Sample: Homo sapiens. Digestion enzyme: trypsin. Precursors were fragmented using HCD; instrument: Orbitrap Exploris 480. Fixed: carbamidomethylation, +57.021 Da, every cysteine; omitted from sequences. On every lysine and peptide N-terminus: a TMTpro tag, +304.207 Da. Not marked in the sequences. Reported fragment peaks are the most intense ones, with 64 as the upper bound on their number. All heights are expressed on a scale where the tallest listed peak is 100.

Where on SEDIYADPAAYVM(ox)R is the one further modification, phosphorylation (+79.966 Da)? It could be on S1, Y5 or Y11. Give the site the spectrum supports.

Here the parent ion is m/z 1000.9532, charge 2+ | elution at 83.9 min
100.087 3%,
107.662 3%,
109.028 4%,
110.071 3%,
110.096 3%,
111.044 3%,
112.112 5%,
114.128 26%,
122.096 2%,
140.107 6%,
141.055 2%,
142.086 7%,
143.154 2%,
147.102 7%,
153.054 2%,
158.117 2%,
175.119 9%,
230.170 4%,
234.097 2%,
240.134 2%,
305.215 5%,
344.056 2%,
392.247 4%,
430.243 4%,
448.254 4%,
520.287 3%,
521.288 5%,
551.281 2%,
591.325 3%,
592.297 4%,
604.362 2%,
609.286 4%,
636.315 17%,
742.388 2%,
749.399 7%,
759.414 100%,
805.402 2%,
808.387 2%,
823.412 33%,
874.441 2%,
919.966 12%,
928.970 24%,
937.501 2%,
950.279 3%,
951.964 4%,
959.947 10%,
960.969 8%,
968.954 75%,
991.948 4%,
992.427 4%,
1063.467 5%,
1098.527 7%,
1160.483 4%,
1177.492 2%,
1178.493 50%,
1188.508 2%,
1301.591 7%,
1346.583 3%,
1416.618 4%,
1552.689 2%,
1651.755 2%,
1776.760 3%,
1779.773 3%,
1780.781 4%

Ion evidence (b(2) at 521.288, b(3) at 636.315 and b(4) at 749.399) fits Y5, not S1. Judged by y(7) at 823.412, b(6) at 1063.467 and b(7) at 1178.493, the fit is to Y5 and not to Y11. The modified residue is Y5: SEDIY(ph)ADPAAYVM(ox)R.

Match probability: 0.99
Fragment annotation: y(1) = 175.119, PAA internal = 240.134, whole tag = 305.215, b(1) = 392.247, y(4)-CH4SO = 520.287, b(2) = 521.288, y(5)-CH4SO = 591.325, b(3) = 636.315, b(4) = 749.399, y(7)-CH4SO = 759.414, y(7) = 823.412, y(8)-CH4SO = 874.441, parent-H3PO4^2+ = 951.964, parent-CH4SO^2+ = 968.954, parent-H2O^2+ = 991.948, b(5) = 992.427, b(6) = 1063.467, b(7)-H2O = 1160.483, b(7) = 1178.493, y(10)-CH4SO = 1188.508, y(11)-CH4SO = 1301.591, b(9) = 1346.583, y(12)-CH4SO = 1416.618